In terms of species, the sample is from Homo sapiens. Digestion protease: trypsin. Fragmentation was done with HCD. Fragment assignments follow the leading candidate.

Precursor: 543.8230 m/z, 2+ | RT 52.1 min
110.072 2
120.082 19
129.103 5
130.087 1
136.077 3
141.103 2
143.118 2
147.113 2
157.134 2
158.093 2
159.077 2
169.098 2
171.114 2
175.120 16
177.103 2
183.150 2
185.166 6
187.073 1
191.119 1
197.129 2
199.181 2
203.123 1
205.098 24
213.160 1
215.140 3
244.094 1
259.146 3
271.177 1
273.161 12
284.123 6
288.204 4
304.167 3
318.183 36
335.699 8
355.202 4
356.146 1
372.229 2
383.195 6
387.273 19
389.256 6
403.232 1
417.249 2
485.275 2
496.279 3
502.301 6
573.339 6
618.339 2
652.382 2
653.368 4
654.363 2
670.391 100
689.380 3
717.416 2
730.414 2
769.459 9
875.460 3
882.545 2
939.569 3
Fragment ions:
175.120 y1+ +R
288.204 y2+ +L
387.273 y3+ +V
502.301 y4+ +D
573.339 y5+ +A
670.391 y6+ +P
335.699 y6++
769.459 y7+ +V
882.545 y8+ +L
939.569 y9+ +G
205.098 b2+ +FG
318.183 b3+ +L
417.249 b4+ +V
158.093 y1-NH3+
271.177 y2-NH3+
485.275 y4-NH3+
652.382 y6-H2O+
653.368 y6-NH3+
177.103 a2+
389.256 a4+
141.103 int(PA-CO)
143.118 int(GL-CO)
159.077 int(AD-CO)
169.098 int(PA)
171.114 int(GL)
185.166 int(LV-CO)
187.073 int(AD)
197.129 int(VP)
213.160 int(LV)
284.123 int(PAD)
383.195 int(VPAD)
496.279 int(PADVL)
120.082 imm F
Matches:
  FGLVPADVLR (0.99)
Mods: none
Molecular formula: C51H83N13O13
Error: +7.5 ppm
Explained intensity: 83%
Backbone bonds with an ion: 9 of 9
Species: Homo sapiens